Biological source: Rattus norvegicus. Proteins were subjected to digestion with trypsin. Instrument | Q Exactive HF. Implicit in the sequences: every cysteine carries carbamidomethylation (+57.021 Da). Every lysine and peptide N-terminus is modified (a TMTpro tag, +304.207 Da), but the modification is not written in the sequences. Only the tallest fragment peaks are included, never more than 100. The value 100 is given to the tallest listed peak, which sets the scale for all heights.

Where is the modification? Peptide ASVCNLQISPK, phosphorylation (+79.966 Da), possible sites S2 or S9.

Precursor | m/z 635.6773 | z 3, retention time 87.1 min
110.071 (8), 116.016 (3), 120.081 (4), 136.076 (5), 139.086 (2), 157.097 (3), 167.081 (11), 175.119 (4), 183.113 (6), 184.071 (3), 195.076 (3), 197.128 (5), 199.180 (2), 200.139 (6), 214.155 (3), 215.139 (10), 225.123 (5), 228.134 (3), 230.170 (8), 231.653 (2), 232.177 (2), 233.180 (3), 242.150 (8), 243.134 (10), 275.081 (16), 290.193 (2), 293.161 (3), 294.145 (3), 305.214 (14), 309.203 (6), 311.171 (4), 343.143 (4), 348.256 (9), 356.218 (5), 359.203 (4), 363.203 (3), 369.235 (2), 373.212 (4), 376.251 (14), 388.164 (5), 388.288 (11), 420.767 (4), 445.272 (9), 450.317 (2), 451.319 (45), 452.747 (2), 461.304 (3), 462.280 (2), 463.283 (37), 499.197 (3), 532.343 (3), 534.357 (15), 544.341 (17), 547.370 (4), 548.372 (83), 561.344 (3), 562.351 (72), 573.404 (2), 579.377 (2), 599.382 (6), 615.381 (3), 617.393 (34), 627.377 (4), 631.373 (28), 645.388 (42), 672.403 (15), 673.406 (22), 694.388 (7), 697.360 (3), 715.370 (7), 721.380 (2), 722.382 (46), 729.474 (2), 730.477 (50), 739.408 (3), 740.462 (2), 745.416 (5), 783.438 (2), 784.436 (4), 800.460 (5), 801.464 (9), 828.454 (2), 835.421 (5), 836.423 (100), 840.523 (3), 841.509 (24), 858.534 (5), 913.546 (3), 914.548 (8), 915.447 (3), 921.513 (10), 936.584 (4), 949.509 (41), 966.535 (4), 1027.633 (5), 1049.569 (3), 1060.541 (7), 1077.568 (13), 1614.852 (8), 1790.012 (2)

The modification is placed on S9, which gives ASVCNLQIS(+79.97)PK. The site that agrees with b3 at 562.351, b4 at 722.382 and b5 at 836.423 is S9 and not S2.

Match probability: 99%
Annotation:
836.423  b5
548.372  y2
562.351  b3
730.477  y4-H3PO4
722.382  b4
451.319  y1
949.509  b6
463.283  b2
617.393  y3-H3PO4
544.341  b3-H2O
275.081  internal CN
534.357  a3
376.251  b1
305.214  intact tag
1077.568  b7
921.513  a6
348.256  a1
445.272  b2-H2O
242.150  internal LQ
715.370  y3
694.388  a4
1060.541  b7-NH3
309.203  y3-H3PO4²⁺
200.139  internal NL-CO
388.164  internal CNL
858.534  y5-H3PO4
228.134  internal NL
214.155  internal LQ-CO
697.360  y3-H2O
1049.569  a7
828.454  y4